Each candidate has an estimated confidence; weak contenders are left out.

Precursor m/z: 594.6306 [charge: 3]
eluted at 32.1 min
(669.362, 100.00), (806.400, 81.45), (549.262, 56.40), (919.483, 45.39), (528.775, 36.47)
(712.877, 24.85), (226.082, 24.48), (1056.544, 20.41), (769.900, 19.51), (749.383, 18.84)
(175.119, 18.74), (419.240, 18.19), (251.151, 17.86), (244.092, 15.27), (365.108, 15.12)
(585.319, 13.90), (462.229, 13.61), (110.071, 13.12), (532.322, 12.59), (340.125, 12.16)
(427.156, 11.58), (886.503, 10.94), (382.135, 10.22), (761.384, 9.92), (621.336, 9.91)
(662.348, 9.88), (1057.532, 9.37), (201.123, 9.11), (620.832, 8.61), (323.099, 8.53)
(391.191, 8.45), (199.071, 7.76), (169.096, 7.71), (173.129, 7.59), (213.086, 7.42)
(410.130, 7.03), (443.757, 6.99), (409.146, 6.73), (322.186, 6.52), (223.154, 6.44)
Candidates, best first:
- ENNSPALHIGSISATDR (prob. 99%)
Modifications: none; Calculated monoisotopic mass: 1780.8704 Da; Precursor error: -0.2 ppm; Backbone bonds with an ion: 14 of 16
Fragment assignments: 110.07 (H immonium), 169.10 (PA internal), 173.13 (SI-CO internal), 175.12 (y1), 201.12 (SI internal), 223.15 (LH-CO internal), 226.08 (b2-H2O), 244.09 (b2), 251.15 (LH internal), 322.19 (ALH internal), 340.13 (b3-H2O), 391.19 (y3), 419.24 (PALH internal), 427.16 (b4-H2O), 462.23 (y4), 528.78 (y10 2+), 532.32 (PALHI internal), 549.26 (y5), 585.32 (y11 2+), 620.83 (y12 2+), 621.34 (y12 2+ isotope), 662.35 (y6), 669.36 (y13 2+), 712.88 (y14 2+), 749.38 (y7), 761.38 (y15-NH3 2+), 769.90 (y15 2+), 806.40 (y8), 919.48 (y9), 1056.54 (y10)

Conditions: Recorded for this sample: run type: standard. Precursors were fragmented using HCD. No biological sample was used; the peptides were synthesised.